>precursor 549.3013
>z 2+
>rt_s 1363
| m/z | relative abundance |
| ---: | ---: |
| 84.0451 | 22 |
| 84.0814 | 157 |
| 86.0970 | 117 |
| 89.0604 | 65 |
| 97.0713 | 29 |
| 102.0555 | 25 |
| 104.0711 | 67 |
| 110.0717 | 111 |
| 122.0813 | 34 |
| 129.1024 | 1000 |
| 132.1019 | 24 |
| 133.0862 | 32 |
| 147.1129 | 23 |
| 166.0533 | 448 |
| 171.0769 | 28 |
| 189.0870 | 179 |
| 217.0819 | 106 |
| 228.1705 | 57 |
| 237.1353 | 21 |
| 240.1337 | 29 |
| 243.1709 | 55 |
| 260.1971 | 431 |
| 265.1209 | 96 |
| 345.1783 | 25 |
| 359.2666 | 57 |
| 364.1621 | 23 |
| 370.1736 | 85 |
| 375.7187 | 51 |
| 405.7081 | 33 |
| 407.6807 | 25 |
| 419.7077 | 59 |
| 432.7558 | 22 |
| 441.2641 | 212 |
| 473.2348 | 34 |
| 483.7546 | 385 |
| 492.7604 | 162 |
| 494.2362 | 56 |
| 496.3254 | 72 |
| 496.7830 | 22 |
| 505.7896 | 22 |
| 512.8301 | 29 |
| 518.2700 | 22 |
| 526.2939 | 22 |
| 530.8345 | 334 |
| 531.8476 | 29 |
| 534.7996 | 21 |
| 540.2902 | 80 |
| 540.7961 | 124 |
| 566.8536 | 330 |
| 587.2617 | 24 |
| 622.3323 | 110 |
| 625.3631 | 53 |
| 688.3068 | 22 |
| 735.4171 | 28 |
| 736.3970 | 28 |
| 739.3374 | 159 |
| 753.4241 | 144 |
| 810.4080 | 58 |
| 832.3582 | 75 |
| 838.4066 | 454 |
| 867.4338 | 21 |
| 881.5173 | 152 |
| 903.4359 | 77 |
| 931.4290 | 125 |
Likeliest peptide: SEKQEHVKL (99%)
Modifications: none
Elemental formula: C47H80N14O16
Calculated mass: 1096.5877 Da
Precursor error: +0.3 ppm
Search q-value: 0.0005
Taxon: Homo sapiens
Neutral mass: 1096.588 Da
Order not shown by the fragments: none
Peaks accounted for: y1 +L = 132.1019, y2 +K = 260.1971, y3 +V = 359.2666, y4 +H = 496.3254, y5 +E = 625.3631, y6 +Q = 753.4241, y7 +K = 881.5173, y7^2+ = 441.2641, y8^2+ +E = 505.7896, b2 +SE = 217.0819, b3 +K = 345.1783, b4 +Q = 473.2348, b6 +EH = 739.3374, b6^2+ = 370.1736, b7 +V = 838.4066, b7^2+ = 419.7077, b8^2+ +K = 483.7546, y2-NH3 = 243.1709, y6-H2O = 735.4171, y6-NH3 = 736.3970, y7-NH3^2+ = 432.7558, y8-H2O^2+ = 496.7830, a2 = 189.0870, a7 = 810.4080, p-H2O^2+ = 540.2902, p-NH3^2+ = 540.7961, VK internal = 228.1705, HV internal = 237.1353, QEHV internal = 494.2362, imm E-H2O = 84.0451, imm K-NH3 = 84.0814, imm L/I = 86.0970, imm E = 102.0555, imm H = 110.0717

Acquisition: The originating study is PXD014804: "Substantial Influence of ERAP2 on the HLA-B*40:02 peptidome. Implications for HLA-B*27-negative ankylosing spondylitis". The sample is from Homo sapiens. Sample details: strain: HMy2.C1R transfected with HLA-B*40:02; material: B lymphoblastoid cells; extract: HLA class I-bound peptides (W6/32 immunoaffinity, acid elution). Protease treatment was omitted before the peptides were measured. Precursors were fragmented using HCD; instrument: Q Exactive.